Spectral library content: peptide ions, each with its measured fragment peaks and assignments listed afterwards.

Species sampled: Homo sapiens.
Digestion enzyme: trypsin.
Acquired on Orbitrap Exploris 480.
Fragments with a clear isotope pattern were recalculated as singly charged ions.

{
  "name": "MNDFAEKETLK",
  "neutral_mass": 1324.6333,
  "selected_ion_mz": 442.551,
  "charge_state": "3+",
  "m_z": [141.102, 147.113, 157.133, 160.043, 169.097, 175.119, 185.128, 201.123, 202.082, 211.108, 230.077, 235.108, 240.133, 244.165, 258.143, 260.197, 279.684, 353.185, 361.243, 376.706, 377.146, 409.735, 445.277, 483.269, 490.287, 537.298, 537.792, 540.782, 558.362, 589.290, 597.803, 618.382, 673.389, 700.398, 737.383, 747.424, 771.435, 814.394, 818.461, 965.529],
  "int": [1683, 10000, 8188, 2016, 1935, 3544, 3745, 1429, 1606, 9272, 4231, 3114, 1970, 3581, 1674, 2601, 3080, 1585, 1390, 1615, 1563, 1478, 3146, 3122, 1919, 1770, 3256, 2473, 2476, 2081, 4389, 2066, 2347, 9507, 1693, 3092, 7538, 1422, 4966, 1674],
  "label": ["", "y1", "", "", "", "", "", "", "", "", "", "", "", "", "", "y2", "", "", "y3", "", "internal-NDF", "y7++", "", "y8++", "y4", "", "", "y9++", "", "y10-NH3++", "y10++", "y5", "", "", "", "y6", "", "", "y7", "y8"]
}
Chance of being right: 99%

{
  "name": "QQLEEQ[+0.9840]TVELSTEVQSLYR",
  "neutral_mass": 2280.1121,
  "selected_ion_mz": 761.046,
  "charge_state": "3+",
  "m_z": [170.060, 173.129, 175.119, 183.149, 200.139, 201.123, 215.139, 229.118, 231.097, 240.098, 243.134, 244.128, 257.124, 312.155, 338.182, 353.182, 420.689, 451.267, 470.225, 538.298, 568.333, 666.357, 757.335, 765.425, 822.361, 840.373, 858.384, 888.511, 894.468, 898.453, 939.440, 957.455, 995.516, 1040.485, 1046.525, 1068.486, 1082.547, 1086.495, 1195.632, 1324.675],
  "int": [1788, 1611, 5396, 1753, 1246, 2654, 2485, 1927, 1236, 2158, 2013, 1219, 1191, 1185, 2937, 1956, 1498, 1189, 1578, 4780, 1318, 5649, 1481, 7939, 1329, 3799, 2688, 1248, 5610, 1437, 2151, 1647, 6958, 1570, 3936, 1978, 10000, 3254, 3218, 2622],
  "label": ["", "internal-TV-CO", "y1", "", "", "internal-TV", "internal-LE-CO", "internal-VE", "internal-Q[+0.9840]T", "b2-NH3", "internal-LE", "", "b2", "", "y2", "b3-NH3", "", "y3", "", "y4", "", "y5", "b6", "y6", "", "b7-H2O", "b7", "", "y7", "", "b8-H2O", "b8", "y8", "", "", "b9-H2O", "y9", "b9", "y10", "y11"]
}
Chance of being right: 85%